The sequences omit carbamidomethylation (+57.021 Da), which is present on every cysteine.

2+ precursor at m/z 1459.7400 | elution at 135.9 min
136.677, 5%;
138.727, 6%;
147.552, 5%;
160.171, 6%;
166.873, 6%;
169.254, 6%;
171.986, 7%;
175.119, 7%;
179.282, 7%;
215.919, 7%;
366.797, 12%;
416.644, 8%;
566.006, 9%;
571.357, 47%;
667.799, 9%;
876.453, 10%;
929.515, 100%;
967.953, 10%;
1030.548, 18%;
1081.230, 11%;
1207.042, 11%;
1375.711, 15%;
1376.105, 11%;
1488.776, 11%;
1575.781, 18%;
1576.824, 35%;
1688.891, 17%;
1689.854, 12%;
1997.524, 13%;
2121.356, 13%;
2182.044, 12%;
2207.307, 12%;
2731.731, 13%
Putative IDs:
1. SGVISDTELQQALSNGTWTPFNPVTVR via the M+1 peak | highly likely, 85%
2. something unlisted | less likely, 15%
Elemental formula: C128H201N35O43
Bond coverage: 7 of 26
Protein match: Programmed cell death protein 6 (PDCD6, O75340)
Protein positions: 40-66
Observed mass: 2917.465 Da (M+1 peak)
Order taken from the database: S1-A12, N15-W18, P20-N22, P23-V26
Fragment assignments: y1 (175.12), y5 (571.36), y8 (929.52), y9 (1030.55), y13 (1488.78), y14 (1575.78), y15 (1688.89)

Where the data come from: Material from Homo sapiens was analysed. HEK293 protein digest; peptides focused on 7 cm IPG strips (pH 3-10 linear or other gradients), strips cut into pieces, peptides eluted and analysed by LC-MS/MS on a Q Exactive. Conditions of this sample: run type: fraction series; strain: HEK293; material: cells; dose: 25 µg peptide; fraction: 02. The proteins had been digested by trypsin. Frag. method: HCD.